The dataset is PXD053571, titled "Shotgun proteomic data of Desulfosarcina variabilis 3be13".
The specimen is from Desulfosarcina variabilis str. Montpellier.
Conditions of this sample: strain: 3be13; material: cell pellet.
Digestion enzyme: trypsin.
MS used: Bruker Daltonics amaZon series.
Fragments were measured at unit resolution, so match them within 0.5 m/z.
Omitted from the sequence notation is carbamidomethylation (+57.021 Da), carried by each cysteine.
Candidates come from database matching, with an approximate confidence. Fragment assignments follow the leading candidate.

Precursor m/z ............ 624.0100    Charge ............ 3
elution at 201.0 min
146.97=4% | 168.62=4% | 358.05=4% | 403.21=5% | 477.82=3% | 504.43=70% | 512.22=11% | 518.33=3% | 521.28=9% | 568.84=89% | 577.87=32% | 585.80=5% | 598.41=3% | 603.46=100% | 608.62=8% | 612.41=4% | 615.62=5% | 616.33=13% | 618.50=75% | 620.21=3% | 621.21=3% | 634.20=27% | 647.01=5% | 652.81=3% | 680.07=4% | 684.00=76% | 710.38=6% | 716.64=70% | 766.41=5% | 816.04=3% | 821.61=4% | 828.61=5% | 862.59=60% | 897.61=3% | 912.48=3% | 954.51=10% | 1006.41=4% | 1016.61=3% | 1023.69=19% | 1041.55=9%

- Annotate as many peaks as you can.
  * 504.43 = y4
* 603.46 = y5
* 716.64 = y6
* 766.41 = b8
* 897.61 = b9
* 954.51 = b10
* 477.82 = b10++
* 1041.55 = b11
* 521.28 = b11++
* 577.87 = b12++
* 634.20 = b13++
* 684.00 = b14++
* 862.59 = b17++
* 512.22 = b11-H2O++
* 568.84 = b12-H2O++

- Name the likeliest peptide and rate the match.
  * APILDGAQMGSLLVPFIK	very high, 99%

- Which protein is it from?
  Sulfite reductase, dissimilatory-type subunit alpha (dsvA, A0A5K7ZTJ6, Desulfosarcina ovata), residues 333 to 350 (not unique: other genes encoding it, 3).